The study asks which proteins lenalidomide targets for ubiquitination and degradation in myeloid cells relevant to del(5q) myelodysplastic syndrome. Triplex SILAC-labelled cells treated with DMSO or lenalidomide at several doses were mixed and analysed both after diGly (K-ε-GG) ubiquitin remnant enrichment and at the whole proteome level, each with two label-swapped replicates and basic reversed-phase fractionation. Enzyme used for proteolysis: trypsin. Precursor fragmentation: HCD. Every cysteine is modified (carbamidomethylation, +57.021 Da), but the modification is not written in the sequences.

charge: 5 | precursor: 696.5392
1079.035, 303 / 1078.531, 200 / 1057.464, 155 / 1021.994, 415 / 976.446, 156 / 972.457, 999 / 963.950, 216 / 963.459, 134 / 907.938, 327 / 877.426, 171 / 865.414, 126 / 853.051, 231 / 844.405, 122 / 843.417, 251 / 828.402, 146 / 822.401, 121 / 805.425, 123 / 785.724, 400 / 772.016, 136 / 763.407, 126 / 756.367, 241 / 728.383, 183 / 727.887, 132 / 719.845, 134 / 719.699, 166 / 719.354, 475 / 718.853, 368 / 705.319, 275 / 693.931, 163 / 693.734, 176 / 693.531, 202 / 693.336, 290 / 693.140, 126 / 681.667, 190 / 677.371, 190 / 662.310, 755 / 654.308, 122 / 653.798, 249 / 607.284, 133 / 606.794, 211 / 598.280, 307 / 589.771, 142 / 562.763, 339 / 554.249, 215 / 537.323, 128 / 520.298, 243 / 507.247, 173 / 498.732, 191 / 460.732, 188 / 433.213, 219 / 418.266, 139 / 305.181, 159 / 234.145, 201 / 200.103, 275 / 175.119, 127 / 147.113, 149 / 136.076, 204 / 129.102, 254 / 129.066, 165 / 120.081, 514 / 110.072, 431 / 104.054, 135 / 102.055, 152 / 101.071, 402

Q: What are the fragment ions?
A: y16^2+ (972.457), b11^2+ (662.310), y18^3+ (719.354), imm H (110.072), y17^2+ (1021.994), imm Q (101.071), y20^3+ (785.724), b12^2+ (718.853), b9^2+ (562.763), y15^2+ (907.938), b10^2+ (598.280), y18^2+ M+1 (1079.035), prec-NH3^5+ M+1 (693.336), int. QA (200.103), y1-H2O (129.102), y14^2+ (843.417), b11-NH3^2+ (653.798), b7^2+ (433.213), y16-NH3^2+ (963.950), b9-NH3^2+ (554.249), prec-NH3^5+ M+2 (693.531), y2 (234.145), y18^2+ (1078.531), b8^2+ (498.732), y17^3+ (681.667), y6 (677.371), y12^2+ M+1 (728.383), prec-NH3^5+ M+3 (693.734), y3 (305.181), imm E (102.055), y1 (147.113), y21^3+ (828.402), b10-NH3^2+ (589.771), y4 (418.266), imm M (104.054), y16-H2O^2+ (963.459), y12^2+ (727.887), prec-NH3^5+ (693.140), y13^2+ (763.407), b7 (865.414), y7 (805.425)

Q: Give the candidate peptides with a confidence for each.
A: HQKELNDMQAQLVEECAHRNELQMQLASK [secure, 99%]

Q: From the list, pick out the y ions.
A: y1, y2, y3, y4, y6, y7, y12, y13, y14, y15, y16, y17, y18, y20 and y21.